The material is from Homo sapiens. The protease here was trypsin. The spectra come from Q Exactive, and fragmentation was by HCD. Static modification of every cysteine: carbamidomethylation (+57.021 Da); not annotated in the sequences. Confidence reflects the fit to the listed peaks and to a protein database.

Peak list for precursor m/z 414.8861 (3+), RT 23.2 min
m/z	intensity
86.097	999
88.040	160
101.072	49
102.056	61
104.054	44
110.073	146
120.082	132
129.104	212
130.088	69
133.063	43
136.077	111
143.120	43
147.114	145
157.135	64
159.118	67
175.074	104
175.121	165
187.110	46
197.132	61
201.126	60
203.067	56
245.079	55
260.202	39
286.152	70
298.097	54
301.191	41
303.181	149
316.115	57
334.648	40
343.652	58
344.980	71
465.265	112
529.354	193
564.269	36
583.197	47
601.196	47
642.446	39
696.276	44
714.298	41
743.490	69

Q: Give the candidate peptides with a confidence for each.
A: DSCHTLLLQR
Certainty: high
Competing matches: none

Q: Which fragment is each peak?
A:
- 175.121: y1
- 303.181: y2
- 529.354: y4
- 642.446: y5
- 743.490: y6
- 203.067: b2
- 714.298: b6
- 286.152: y2-17
- 583.197: b5-18
- 696.276: b6-18
- 88.040: a1
- 175.074: a2
- 86.097: imm. L/I
- 101.072: imm. Q
- 110.073: imm. H

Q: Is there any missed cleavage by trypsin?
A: It has none.

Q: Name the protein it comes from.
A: RUN and FYVE domain-containing protein 1 (RUFY1, Q96T51), residues 693 to 702.